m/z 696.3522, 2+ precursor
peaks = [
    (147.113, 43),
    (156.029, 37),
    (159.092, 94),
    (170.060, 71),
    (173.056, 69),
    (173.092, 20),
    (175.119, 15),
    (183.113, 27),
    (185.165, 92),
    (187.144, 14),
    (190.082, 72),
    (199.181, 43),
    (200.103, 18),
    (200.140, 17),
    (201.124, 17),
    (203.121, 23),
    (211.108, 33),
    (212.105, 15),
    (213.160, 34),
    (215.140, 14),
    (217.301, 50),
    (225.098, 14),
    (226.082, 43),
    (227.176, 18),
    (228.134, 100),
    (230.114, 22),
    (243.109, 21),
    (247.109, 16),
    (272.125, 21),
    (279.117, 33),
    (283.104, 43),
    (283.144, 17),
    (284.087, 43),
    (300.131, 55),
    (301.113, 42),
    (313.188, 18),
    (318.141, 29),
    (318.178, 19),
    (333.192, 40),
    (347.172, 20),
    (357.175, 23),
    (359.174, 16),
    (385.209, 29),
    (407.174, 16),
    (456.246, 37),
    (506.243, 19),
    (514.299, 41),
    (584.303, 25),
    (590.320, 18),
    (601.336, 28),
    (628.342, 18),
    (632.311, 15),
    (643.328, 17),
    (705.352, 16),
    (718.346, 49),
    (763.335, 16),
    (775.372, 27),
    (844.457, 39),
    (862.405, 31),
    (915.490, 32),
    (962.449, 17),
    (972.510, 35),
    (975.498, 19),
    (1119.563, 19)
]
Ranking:
- IVGDLAQFMVQNG: near certain
Modifications: none
Molecular formula: C61H98N16O19S
Theoretical neutral mass: 1390.6915 Da
Precursor mass error: -1.2 ppm
Matched intensity: 30%
Taxon: Homo sapiens
Identified fragments:
* 173.056 = y2-17
* 185.165 = a2
* 190.082 = y2
* 213.160 = b2
* 272.125 = internal VGD
* 300.131 = y3-18
* 301.113 = y3-17
* 313.188 = internal LAQ
* 318.141 = y3
* 347.172 = internal AQF
* 357.175 = internal GDLA
* 359.174 = internal MVQ
* 385.209 = b4
* 407.174 = internal QFM
* 506.243 = internal QFMV
* 844.457 = b8
* 975.498 = b9

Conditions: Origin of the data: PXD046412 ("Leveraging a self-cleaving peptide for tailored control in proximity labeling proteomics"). The sample derives from Homo sapiens. The digestion used trypsin. Run on Q Exactive HF. The software merged each recognised isotope cluster into one peak at charge 1.